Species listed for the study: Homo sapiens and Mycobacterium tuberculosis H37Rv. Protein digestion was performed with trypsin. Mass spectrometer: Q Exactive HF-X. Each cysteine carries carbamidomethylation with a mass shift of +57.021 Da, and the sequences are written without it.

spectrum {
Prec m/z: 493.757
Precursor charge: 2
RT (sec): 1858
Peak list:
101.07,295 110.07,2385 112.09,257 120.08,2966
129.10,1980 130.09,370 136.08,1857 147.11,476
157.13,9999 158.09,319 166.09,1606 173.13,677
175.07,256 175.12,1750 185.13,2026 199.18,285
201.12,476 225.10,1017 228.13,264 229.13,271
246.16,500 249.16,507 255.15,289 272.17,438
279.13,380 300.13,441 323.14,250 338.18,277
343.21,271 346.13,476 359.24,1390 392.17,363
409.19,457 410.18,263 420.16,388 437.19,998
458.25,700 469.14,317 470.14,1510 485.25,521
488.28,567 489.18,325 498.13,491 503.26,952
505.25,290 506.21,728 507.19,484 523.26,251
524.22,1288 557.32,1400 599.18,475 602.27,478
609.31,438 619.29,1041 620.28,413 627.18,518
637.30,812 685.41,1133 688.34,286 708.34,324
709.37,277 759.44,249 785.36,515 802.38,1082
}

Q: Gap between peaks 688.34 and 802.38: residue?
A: The residue mass of asparagine (N) is 114.04, which matches the gap of 114.04.

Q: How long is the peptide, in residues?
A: 9 residues.

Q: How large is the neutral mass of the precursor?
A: In daltons, 985.499, from (m/z − 1.00728) × 2.

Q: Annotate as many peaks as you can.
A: 166.09 y1+ +F | 503.26 y4+ +HSL | 688.34 y6+ +GQ | 802.38 y7+ +N | 185.13 b2+ +AI | 708.34 b7+ | 485.25 y4-H2O+ | 785.36 y7-NH3+ | 338.18 b4-H2O+ | 157.13 a2+ | 173.13 internal SL-CO | 201.12 internal SL | 225.10 internal HS | 228.13 internal IN | 300.13 internal NGQ | 323.14 internal GQH | 410.18 internal GQHS | 437.19 internal NGQH | 101.07 Q immonium | 110.07 H immonium | 120.08 F immonium

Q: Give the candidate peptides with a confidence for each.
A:
1) AINGQHSLF (99%)

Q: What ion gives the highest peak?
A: The signal at m/z 157.13 corresponds to a2+, namely the first 2 residues (AI), charge 1+, minus CO.

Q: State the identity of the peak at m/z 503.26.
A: m/z 503.26: y4+, the last 4 residues (HSLF), charge 1+.

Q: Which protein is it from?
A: Inter-alpha-trypsin inhibitor heavy chain H4 (ITIH4, Q3T052, Bos taurus), residues 406 to 414.

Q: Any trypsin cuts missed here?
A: No missed cleavages.